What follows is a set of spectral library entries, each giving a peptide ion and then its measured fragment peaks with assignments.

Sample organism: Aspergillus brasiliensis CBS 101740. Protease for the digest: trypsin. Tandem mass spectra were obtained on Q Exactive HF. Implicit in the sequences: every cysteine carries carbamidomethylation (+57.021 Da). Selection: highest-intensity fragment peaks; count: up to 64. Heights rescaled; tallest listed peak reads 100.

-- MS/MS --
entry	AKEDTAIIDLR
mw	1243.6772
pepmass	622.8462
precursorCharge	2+
# m/z | height | Ion
1045.547 | 37 | y9
916.510 | 17 | y8
801.482 | 13 | y7
629.395 | 13 | y5
425.202 | 19 | 
334.484 | 15 | 
314.171 | 15 | 
310.175 | 20 | 
288.202 | 59 | y2
255.011 | 12 | 
200.139 | 13 | b2
185.129 | 14 | 
184.620 | 12 | 
181.152 | 13 | 
180.934 | 12 | 
175.120 | 15 | y1
147.112 | 20 | 
136.075 | 22 | 
129.102 | 100 | 
121.622 | 18 | 
120.081 | 30 | 
116.966 | 15 | 
107.733 | 14 | 
86.097 | 26 | Imm-L/I
Certainty: 0.99